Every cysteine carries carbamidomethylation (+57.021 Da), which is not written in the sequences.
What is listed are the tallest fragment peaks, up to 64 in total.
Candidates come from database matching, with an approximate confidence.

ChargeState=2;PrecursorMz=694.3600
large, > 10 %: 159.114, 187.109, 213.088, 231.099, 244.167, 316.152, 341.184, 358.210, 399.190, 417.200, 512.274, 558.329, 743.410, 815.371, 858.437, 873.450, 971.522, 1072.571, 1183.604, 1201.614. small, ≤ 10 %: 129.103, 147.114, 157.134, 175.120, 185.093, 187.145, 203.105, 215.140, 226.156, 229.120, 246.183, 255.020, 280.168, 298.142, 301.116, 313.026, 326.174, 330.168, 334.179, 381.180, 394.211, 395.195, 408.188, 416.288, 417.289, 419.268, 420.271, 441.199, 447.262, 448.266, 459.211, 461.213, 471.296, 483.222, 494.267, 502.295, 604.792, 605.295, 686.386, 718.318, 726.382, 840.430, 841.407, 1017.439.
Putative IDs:
  SVETLDGQSINPK, probability 99%
PTMs: none | Elemental formula: C58H98N16O23 | Precursor mass error: +4.6 ppm | Share of listed intensity explained: 81% | Protein's organism: Homo sapiens
Fragment annotation:
147.114,y1
244.167,y2
358.210,y3
471.296,y4
558.329,y5
686.386,y6
743.410,y7
858.437,y8
971.522,y9
1072.571,y10
1201.614,y11
187.109,b2
316.152,b3
417.200,b4
129.103,y1-H2O
226.156,y2-H2O
341.184,y3-NH3
726.382,y7-NH3
840.430,y8-H2O
841.407,y8-NH3
1183.604,y11-H2O
298.142,b3-H2O
399.190,b4-H2O
512.274,b5-H2O
159.114,a2
187.145,int. TL-CO
203.105,int. ET-CO
213.088,int. ET-H2O
215.140,int. TL
229.120,int. VE
231.099,int. ET
301.116,int. DGQ
330.168,int. VET
459.211,int. ETLD

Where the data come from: Material from Homo sapiens was analysed. For these spectra the fragmentation method was HCD.